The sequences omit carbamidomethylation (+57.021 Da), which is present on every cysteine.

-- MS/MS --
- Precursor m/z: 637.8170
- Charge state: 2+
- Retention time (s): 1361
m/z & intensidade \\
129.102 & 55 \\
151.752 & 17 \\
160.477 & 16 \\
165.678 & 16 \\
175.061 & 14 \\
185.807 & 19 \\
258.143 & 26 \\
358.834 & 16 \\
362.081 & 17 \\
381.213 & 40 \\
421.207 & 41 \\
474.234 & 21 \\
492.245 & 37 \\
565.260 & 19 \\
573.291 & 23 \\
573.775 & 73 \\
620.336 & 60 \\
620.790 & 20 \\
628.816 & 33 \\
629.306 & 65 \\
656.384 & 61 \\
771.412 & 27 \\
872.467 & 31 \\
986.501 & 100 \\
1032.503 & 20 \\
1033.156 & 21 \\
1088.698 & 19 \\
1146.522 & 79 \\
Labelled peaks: y9 at 986.501, y10 at 1146.522, y10++ at 573.775, precursor-NH3++ at 629.306, y6 at 656.384, y1-H2O at 129.102, precursor-H2O++ at 628.816, y8 at 872.467, y7 at 771.412, y10-NH3++ at 565.260
Interpretation: KCNTDQAGRPK, probability 0.99
Modifications: only the fixed ones
Molecular formula: C50H87N19O18S
Calculated monoisotopic mass: 1273.6197 Da
Share of listed intensity explained: 55%
Bond coverage: 5 of 10
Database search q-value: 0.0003
Protein match: DNA replication licensing factor MCM5 (MCM5, P33992)
Location: 196-206
Precursor neutral mass: 1273.619 Da

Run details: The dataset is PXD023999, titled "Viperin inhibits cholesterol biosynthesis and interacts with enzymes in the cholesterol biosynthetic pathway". This sample is of Homo sapiens origin. The sample: strain: HEK293T; material: cells; genotype: 3x-FLAG empty vector; treatment: anti-FLAG pull-down; extract: anti-FLAG immunoprecipitation. Proteins were cut into peptides with trypsin. MS/MS on Orbitrap Fusion, fragmentation by HCD.